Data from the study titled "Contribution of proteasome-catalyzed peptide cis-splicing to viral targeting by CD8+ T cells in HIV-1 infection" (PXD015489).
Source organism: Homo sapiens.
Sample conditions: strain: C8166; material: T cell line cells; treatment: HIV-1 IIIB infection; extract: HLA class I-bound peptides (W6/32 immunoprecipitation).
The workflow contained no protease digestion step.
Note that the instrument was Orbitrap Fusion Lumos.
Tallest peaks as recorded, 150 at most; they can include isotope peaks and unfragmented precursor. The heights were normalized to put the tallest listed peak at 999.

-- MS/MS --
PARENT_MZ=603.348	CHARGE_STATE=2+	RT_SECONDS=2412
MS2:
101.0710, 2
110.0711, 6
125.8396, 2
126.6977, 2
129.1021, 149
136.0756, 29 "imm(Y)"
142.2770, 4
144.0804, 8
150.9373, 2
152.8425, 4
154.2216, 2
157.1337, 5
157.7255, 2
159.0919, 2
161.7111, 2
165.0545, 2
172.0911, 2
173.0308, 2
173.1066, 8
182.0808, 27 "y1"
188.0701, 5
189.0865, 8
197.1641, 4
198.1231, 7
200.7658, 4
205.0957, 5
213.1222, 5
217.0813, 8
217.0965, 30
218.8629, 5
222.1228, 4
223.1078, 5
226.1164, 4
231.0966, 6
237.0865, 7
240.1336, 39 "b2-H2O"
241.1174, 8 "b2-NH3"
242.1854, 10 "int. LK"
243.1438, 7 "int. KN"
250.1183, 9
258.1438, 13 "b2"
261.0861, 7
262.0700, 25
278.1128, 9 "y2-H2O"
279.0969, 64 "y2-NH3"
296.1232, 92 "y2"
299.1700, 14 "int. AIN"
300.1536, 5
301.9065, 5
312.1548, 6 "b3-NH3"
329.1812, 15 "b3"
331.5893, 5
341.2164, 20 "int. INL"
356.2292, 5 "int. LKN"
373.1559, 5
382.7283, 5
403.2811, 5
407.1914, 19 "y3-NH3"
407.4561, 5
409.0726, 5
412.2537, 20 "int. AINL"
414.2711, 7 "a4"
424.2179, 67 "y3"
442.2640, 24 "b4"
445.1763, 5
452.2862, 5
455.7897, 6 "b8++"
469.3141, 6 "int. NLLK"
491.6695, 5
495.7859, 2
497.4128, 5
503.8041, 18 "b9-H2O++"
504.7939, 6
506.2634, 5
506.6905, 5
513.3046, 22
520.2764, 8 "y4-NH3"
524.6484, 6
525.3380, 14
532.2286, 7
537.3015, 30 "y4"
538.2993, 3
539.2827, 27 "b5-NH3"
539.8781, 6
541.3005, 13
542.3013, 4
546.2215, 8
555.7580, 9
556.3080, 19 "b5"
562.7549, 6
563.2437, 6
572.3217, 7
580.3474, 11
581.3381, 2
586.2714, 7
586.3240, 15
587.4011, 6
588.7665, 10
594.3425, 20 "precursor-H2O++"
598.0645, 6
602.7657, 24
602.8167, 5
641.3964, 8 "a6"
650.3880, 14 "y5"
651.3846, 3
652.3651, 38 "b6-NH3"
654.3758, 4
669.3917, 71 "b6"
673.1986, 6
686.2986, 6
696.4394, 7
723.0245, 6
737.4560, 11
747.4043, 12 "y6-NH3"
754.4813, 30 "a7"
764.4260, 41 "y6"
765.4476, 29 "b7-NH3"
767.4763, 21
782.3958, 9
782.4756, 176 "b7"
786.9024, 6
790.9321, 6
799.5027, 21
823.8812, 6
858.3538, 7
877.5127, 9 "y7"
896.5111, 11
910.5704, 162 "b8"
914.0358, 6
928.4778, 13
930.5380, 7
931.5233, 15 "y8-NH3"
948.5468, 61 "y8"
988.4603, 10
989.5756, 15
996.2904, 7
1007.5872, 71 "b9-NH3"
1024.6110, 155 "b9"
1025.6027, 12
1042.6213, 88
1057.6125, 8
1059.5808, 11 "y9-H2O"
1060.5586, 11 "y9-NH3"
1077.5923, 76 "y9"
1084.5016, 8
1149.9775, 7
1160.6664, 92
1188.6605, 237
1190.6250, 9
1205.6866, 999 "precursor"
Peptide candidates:
- KEAINLLKNY, probability 0.99
Modified residues: none; Elemental formula: C55H92N14O16; Monoisotopic mass: 1204.6816 Da; Explained intensity: 67%; Protein match: Serine protease FAM111B (FAM111B, Q6SJ93); Species: Homo sapiens; Measured neutral mass: 1204.681 Da